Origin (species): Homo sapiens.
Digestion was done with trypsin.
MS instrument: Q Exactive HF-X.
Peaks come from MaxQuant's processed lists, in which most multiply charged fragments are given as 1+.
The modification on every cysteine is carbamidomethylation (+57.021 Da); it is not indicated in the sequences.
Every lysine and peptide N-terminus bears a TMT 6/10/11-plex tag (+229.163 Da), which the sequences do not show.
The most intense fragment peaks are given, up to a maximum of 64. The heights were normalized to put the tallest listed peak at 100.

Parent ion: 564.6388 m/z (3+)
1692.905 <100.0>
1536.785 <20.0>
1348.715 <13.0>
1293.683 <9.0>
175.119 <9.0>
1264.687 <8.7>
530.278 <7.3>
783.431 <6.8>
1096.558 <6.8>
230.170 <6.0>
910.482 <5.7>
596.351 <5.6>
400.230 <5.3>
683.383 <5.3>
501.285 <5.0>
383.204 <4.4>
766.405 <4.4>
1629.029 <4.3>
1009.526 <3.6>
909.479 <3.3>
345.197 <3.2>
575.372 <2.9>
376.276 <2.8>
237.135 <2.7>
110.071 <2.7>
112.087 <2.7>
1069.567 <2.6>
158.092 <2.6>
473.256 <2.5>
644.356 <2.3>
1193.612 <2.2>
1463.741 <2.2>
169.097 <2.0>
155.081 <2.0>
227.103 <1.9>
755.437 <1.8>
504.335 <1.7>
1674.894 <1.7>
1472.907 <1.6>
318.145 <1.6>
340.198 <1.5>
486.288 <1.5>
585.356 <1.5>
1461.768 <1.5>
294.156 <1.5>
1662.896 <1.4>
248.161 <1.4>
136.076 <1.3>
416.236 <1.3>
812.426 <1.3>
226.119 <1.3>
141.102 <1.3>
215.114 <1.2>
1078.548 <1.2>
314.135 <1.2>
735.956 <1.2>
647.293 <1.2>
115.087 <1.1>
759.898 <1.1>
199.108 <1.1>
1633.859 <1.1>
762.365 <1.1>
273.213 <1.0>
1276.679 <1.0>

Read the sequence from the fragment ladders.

The precursor is at m/z 564.6388, its charge is 3+, and its neutral mass is 1690.895 Da.

Stepping through the y ions from the C-terminus, beginning from water plus a proton (19.018):
y1 175.119: +156.101 = R
y(n) 400.230: +225.111 = a mass that would fit P + Q
y(n) 596.351: +196.121 = a mass that would fit P + V
y(n) 683.383: +87.032 = S
y(n) 812.426: +129.043 = E
y(n) 909.479: +97.053 = P
y(n) 1276.679: +367.200 = a gap of unknown composition
MH+ exceeds the last y ion by 415.22, corresponding to a mass that would fit W, or A + D, or E + G, after taking off the terminal +229.16

b fragments, read from the N-terminus, starting with one proton (1.007):
b1 345.197: +344.190 = D with the terminal +229.16
b2 416.236: +71.039 = A
b3 473.256: +57.020 = G
b4 530.278: +57.022 = G
b6 783.431: +253.153 = a mass that would fit P + R
b8 1009.526: +226.095 = a mass that would fit E + P
b9 1096.558: +87.032 = S
b10 1193.612: +97.054 = P

Given the precursor mass, the b ion at 1193.612 and the y ion at 400.230 break bonds that are 99.07 apart: V

So far the sequence reads DAGG[253.153]PESPV[225.111]R, with masses in place of the unread parts.

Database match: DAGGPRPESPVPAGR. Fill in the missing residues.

253.153 Da is PR, whose residues add up to 253.154.
225.111 Da is PAG, whose residues add up to 225.111.
Peptide mass: 1690.895 Da (calculated).

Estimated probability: 99%
Ion assignments:
y1 +R	175.119
y4 +PAG	400.230
y6 +PV	596.351
y7 +S	683.383
y8 +E	812.426
y9 +P	909.479
y13	1276.679
b1 +D	345.197
b2 +A	416.236
b3 +G	473.256
b4 +G	530.278
b6 +PR	783.431
b8 +PE	1009.526
b9 +S	1096.558
b10 +P	1193.612
y1-NH3	158.092
y2-NH3	215.114
y4-NH3	383.204
b6-NH3	766.405
b9-H2O	1078.548
a6	755.437
int PAG	226.119
int PES	314.135
R-NH3 immonium	112.087
whole tag	230.170